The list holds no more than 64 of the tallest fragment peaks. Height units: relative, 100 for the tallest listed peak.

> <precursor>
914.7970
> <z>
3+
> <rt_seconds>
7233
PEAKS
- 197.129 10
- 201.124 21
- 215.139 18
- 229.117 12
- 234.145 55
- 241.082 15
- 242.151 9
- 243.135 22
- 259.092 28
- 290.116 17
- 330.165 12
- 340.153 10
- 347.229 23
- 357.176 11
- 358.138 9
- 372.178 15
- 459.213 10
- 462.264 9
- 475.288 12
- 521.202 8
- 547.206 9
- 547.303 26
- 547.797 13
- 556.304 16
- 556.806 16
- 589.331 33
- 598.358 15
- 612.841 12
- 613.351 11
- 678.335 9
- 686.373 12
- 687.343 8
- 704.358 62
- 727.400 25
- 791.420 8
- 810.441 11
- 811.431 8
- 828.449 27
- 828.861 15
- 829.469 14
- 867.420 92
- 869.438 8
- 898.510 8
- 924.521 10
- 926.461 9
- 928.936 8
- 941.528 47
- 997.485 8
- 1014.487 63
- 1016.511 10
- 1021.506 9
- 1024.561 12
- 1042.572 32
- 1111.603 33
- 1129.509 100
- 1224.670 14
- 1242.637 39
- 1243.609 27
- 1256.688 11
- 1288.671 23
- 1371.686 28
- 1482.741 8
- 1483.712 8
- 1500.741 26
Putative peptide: KLENLETLTSLEELDFYDNQISK (almost certain)
Modifications: none
Elemental formula: C121H192N28O44
Calculated monoisotopic mass: 2741.3647 Da
Precursor error: +1.6 ppm
Backbone bonds with an ion: 14 of 22
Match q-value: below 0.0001
Neutral mass: 2741.369 Da
Residues whose order the peaks leave open: K1-L5, S10-E12, E13-L14, S22-K23
Assigned peaks: y9 1129.509; y7 867.420; y8 1014.487; y6 704.358; y2 234.145; b8 941.528; y5 589.331; b10-H2O 1111.603; b9 1042.572; p++ 1371.686; int(EE) 259.092; b7 828.449; b6 727.400; y3 347.229; int(LE) 243.135; int(SL) 201.124; int(TL) 215.139; b10-H2O++ M+1 556.806; b10-H2O++ 556.304; int(LEE) 372.178; b5 598.358; int(EE-H2O) 241.082; b11-H2O 1224.670; b11-H2O++ 612.841; b12++ 686.373; b9-H2O 1024.561; y4 475.288; int(LD) 229.117; int(SLE) 330.165; int(LEN) 357.176; b7-H2O 810.441; int(TL-H2O) 197.129; b8-H2O++ 462.264; int(DNQ) 358.138; int(QI) 242.151; int(YDNQ) 521.202

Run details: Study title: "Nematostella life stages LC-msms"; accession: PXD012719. Material from Nematostella vectensis was analysed. The digest was prepared with trypsin. Instrument used: Q Exactive. Fragmentation used: HCD.